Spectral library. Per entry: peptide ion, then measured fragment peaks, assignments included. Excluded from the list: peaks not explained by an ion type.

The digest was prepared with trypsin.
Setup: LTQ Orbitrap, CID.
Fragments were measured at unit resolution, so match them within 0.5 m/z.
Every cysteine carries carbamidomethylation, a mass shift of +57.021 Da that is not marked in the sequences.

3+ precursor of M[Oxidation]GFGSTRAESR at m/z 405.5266
175.2 5 y1
205.0 8 b2
351.9 49 b3 or y6-NH3++
360.2 12 y6++
399.7 24 p-H2O+++
432.3 100 y8++
462.1 5 y4
505.7 43 y9++
534.4 40 y10++
Chance of being right: 0.99